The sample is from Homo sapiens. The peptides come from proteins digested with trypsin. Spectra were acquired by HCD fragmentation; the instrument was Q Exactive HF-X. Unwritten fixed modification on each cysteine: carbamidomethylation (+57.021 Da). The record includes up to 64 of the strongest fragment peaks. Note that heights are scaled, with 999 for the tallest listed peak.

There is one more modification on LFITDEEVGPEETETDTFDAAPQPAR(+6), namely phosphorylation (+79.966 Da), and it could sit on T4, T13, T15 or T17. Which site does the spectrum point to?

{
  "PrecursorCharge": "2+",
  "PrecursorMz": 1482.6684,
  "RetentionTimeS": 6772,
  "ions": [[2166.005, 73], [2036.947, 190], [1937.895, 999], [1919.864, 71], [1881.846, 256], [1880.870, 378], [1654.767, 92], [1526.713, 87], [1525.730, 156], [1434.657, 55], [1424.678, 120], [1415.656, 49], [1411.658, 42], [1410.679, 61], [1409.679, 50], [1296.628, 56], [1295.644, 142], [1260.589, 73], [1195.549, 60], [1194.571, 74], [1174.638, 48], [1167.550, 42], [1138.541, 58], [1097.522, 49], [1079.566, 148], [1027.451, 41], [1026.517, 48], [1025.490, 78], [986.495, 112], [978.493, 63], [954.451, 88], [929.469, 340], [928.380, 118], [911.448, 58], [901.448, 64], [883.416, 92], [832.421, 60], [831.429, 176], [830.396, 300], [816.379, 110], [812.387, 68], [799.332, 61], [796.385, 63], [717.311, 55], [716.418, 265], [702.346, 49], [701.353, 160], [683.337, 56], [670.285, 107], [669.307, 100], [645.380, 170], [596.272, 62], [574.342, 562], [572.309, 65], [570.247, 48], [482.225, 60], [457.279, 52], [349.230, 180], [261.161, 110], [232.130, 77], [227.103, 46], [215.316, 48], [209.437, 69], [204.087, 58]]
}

Site: T4. Peptide: LFIT(ph)DEEVGPEETETDTFDAAPQPAR(+6). When tested against y17 at 1880.870, y18 at 1937.895 and y19 at 2036.947, the placement at T4 holds and the placement at T13 does not. y17 at 1880.870, y18 at 1937.895 and y19 at 2036.947: consistent with T4, not with T15. Looking at y17 at 1880.870, y18 at 1937.895 and y19 at 2036.947, the match is with T4, not with T17.

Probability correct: 0.99
Identified fragments: 227.103 internal PE | 261.161 b2 | 349.230 y3 | 457.279 b4-H3PO4 | 572.309 b5-H3PO4 | 574.342 y5 | 645.380 y6 | 670.285 b5 | 701.353 b6-H3PO4 | 716.418 y7 | 799.332 b6 | 830.396 b7-H3PO4 | 883.416 y16-H2O++ | 928.380 b7 | 929.469 b8-H3PO4 | 986.495 b9-H3PO4 | 1027.451 b8 | 1079.566 y10 | 1295.644 y12 | 1424.678 y13 | 1525.730 y14 | 1654.767 y15 | 1880.870 y17 | 1919.864 y18-H2O | 1937.895 y18 | 2036.947 y19 | 2166.005 y20